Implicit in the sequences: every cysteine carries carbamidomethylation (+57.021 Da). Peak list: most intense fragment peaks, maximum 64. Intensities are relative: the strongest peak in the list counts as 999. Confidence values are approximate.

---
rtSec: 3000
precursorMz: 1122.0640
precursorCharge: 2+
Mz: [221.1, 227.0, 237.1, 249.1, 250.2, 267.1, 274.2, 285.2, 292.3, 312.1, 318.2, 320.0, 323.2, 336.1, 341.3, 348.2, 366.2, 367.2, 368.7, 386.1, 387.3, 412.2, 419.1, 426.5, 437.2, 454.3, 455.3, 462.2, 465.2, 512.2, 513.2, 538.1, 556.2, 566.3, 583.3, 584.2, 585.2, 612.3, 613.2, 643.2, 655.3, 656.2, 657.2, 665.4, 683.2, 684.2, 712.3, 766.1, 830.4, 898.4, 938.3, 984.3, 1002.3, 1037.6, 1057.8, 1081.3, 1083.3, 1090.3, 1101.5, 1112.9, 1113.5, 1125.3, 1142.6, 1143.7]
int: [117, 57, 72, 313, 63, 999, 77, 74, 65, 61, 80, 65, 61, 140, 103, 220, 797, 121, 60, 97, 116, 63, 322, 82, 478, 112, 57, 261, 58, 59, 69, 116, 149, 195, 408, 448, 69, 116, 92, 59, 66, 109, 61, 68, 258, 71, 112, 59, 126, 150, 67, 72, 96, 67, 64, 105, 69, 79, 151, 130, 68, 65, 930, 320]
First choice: EHVAFVM(+15.99)GDVPFGEEPVLVR
ID confidence: 99%
Molecular formula: C102H155N25O30S
Intensity explained: 71%
Bond coverage: 13 of 19
From protein: Riboflavin biosynthesis protein RibBA (ribBA, P17620)
Residues: 232-251
Species: Bacillus subtilis
Residues the ladder does not order: E1-H2, G8-D9, P11-F12, G13-E14, P16-V17, V19-R20
Fragment assignments: 267.1 is b2; 1142.6 is y10; 366.2 is b3; 437.2 is b4; 584.2 is b5; 583.3 is y5; 419.1 is b4-H2O; 1143.7 is y10 M+1; 249.1 is b2-H2O; 683.2 is b6; 348.2 is b3-H2O; 566.3 is b5-H2O or y5-NH3; 1101.5 is b10; 898.4 is y8; 556.2 is a5; 1112.9 is parent-H2O^2+; 830.4 is b7; 367.2 is b3 M+1; 387.3 is y3; 712.3 is y6; 1002.3 is b9; 274.2 is y2; 984.3 is b9-H2O; 684.2 is b6 M+1; 585.2 is b5 M+1; 1083.3 is b10-H2O; 665.4 is b6-H2O; 655.3 is a6

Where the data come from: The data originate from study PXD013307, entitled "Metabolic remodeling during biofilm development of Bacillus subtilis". The sample was sourced from Bacillus subtilis subsp. subtilis NCIB 3610 = ATCC 6051 = DSM 10. The sample: strain: NCIB 3610; material: pellicle biofilm cells; time: 28 h. Digestion: trypsin. Peptides were fragmented with HCD. Low-resolution MS/MS; allow 0.5 m/z on fragment masses.